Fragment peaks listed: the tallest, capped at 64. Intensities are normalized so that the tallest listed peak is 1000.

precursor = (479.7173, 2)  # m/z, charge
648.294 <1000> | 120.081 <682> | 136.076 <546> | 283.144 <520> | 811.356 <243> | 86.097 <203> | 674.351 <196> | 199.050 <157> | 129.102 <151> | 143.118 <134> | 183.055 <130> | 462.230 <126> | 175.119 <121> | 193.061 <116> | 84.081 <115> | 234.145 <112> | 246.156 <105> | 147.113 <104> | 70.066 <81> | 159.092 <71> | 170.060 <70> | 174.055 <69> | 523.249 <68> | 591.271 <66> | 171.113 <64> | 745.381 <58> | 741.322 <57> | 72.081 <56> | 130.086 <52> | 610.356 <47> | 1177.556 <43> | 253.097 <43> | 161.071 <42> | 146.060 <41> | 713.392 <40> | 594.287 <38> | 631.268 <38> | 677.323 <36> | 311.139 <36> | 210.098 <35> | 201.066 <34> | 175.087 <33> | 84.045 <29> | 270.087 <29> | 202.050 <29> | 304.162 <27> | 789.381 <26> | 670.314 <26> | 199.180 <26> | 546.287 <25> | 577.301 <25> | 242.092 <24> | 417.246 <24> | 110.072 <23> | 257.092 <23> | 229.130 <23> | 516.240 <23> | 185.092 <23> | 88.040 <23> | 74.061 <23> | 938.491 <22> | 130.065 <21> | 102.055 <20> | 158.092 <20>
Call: FYGESEAR
Reliability: 0.99
Other candidates: none in contention
PTMs: none
Formula: C42H59N11O15
Share of listed intensity explained: 55%
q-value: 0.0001
Precursor neutral mass: 957.420 Da
Order not fixed by the main ion series: S5-E6
Fragment assignments:
* 84.045 = E-H2O immonium
* 102.055 = E immonium
* 120.081 = F immonium
* 136.076 = Y immonium
* 158.092 = y1-NH3
* 175.119 = y1
* 229.130 = y2-NH3
* 246.156 = y2
* 283.144 = a2
* 311.139 = b2
* 462.230 = y4
* 591.271 = y5
* 631.268 = y6-NH3
* 648.294 = y6
* 811.356 = y7

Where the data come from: Sample origin: Nitrososphaera viennensis EN76. Sample conditions: strain: EN76; material: membrane fraction; medium: freshwater medium with ammonium chloride and pyruvate; setting: continuous bioreactor culture; extract: n-dodecyl-beta-D-maltoside solubilised membrane proteins, gel bands. Digestion protease: trypsin. The measurements were made on Q Exactive HF. Charge deconvolution was applied to those fragments whose charge was readable.